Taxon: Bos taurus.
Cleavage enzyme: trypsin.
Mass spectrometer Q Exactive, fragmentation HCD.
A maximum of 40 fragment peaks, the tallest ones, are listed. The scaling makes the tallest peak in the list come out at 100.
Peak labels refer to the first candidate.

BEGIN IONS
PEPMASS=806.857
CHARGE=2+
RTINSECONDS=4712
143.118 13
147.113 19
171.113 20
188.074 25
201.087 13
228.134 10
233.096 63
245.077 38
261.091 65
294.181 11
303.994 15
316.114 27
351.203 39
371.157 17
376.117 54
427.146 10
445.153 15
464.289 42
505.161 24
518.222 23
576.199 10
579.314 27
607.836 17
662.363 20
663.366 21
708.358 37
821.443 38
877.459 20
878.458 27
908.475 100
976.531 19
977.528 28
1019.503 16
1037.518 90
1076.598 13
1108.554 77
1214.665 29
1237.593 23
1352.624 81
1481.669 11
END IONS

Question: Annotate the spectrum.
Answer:
internal-LG-CO: 143.118
y1: 147.113
internal-LG: 171.113
internal-EA: 201.087
a2: 233.096
internal-ED: 245.077
b2: 261.091
y2: 294.181
internal-DEA: 316.114
y3: 351.203
b3: 376.117
y4: 464.289
b4: 505.161
b5: 576.199
y5: 579.314
y6: 708.358
y7: 821.443
y8: 908.475
y9-H2O: 1019.503
y9: 1037.518
y10: 1108.554
y11: 1237.593
y12: 1352.624
y13: 1481.669

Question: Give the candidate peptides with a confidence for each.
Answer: MEDEAESLEDLGFK
Match confidence: firm, 99%
Also possible: none

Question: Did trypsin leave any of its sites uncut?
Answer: None present.

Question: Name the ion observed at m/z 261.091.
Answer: m/z 261.091 corresponds to b2, i.e. the first 2 residues (ME), charge 1+.

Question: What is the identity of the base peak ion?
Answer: The ion observed at m/z 908.475 is y8. It represents the last 8 residues (SLEDLGFK), charge 1+.

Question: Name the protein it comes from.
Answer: Fibrinogen alpha chain (FGA, P02672), residues 572 to 585.